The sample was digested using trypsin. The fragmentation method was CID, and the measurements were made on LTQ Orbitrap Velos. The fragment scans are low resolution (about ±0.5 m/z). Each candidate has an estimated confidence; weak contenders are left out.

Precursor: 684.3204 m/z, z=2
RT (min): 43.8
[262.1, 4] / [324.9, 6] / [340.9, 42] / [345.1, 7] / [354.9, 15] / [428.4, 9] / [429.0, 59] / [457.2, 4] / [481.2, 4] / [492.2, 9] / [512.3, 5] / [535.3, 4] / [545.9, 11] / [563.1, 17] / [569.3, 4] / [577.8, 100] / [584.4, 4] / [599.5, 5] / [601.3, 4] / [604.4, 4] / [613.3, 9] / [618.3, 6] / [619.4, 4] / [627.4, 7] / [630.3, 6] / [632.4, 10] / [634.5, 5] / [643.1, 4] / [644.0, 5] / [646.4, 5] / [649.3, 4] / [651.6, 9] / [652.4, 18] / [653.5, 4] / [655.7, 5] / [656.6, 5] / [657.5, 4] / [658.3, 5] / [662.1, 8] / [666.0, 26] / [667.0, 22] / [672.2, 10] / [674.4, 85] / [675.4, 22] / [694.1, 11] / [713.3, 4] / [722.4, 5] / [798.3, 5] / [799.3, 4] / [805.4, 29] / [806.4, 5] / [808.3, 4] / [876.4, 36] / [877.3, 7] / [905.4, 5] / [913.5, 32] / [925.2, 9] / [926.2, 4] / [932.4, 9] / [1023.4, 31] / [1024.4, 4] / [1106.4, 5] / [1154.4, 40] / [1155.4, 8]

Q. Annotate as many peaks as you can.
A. y(2) +DK 262.1, y(6) 674.4, y(7) +M 805.4, y(8) +A 876.4, y(9) +M[Oxidation] 1023.4, y(9)^2 512.3, y(10) +M 1154.4, y(10)^2 577.8, y(11)^2 +V 627.4, b(3) +NVM 345.1, b(4) +M[Oxidation] 492.2, b(5) +A 563.1, b(6) +M 694.1, b(10) 1106.4, a(5) 535.3, y(7) M+1 806.4, y(8) M+1 877.3, y(9) M+1 1024.4, y(10) M+1 1155.4

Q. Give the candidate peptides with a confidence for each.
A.
* NVMM[Oxidation]AMPTTIDK - 0.99

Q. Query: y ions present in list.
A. y2, y6, y7, y8, y9, y10 and y11.

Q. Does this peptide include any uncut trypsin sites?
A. No, none.

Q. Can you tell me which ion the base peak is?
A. m/z 577.8 represents y(10)^2, namely the last 10 residues (MMAMPTTIDK), charge 2+.